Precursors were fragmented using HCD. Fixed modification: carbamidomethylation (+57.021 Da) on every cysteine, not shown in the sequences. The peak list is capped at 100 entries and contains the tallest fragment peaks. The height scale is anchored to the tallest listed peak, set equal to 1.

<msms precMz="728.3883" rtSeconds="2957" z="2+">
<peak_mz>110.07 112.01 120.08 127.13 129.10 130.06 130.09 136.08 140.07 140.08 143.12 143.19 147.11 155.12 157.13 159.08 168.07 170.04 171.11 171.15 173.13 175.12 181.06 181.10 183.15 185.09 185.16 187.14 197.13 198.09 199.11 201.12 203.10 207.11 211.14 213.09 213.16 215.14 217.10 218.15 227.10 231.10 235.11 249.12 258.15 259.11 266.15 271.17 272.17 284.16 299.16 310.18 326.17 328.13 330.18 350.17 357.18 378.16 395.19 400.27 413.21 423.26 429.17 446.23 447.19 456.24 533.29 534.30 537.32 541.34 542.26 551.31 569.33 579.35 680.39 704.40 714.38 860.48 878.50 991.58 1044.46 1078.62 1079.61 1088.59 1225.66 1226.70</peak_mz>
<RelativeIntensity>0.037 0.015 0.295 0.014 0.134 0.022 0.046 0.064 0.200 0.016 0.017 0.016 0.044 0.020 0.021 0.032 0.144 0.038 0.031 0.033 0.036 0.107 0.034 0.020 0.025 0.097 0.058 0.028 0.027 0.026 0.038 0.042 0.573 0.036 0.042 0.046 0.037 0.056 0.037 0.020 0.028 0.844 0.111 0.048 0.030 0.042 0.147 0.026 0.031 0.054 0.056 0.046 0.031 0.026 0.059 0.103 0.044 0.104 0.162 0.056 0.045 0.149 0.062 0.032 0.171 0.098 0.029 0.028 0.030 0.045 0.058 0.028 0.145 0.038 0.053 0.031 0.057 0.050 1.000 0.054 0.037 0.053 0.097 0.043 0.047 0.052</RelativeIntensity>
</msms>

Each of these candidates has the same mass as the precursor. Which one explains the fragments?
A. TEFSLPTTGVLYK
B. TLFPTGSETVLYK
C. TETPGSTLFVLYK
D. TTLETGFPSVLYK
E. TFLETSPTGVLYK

Selected: A, TEFSLPTTGVLYK.

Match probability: 0.99
Fragment ions: 120.08 -> imm(F); 129.10 -> y1-H2O+; 130.09 -> y1-NH3+; 136.08 -> imm(Y); 147.11 -> y1+; 159.08 -> int. TG; 171.11 -> int. PT-CO; 173.13 -> int. SL-CO; 181.10 -> int. PT-H2O; 183.15 -> int. LP-CO; 185.16 -> int. VL-CO; 199.11 -> int. PT; 201.12 -> int. SL; 203.10 -> a2+; 207.11 -> int. FS-CO; 211.14 -> int. LP; 213.09 -> b2-H2O+; 213.16 -> int. VL; 217.10 -> int. FS-H2O; 231.10 -> b2+; 235.11 -> int. FS; 258.15 -> int. TGV; 310.18 -> y2+; 350.17 -> a3+; 357.18 -> int. PTTG; 378.16 -> b3+; 423.26 -> y3+; 447.19 -> b4-H2O+; 456.24 -> int. PTTGV; 569.33 -> int. PTTGVL; 579.35 -> y5+; 680.39 -> y6+; 860.48 -> y8-H2O+; 878.50 -> y8+; 991.58 -> y9+; 1078.62 -> y10+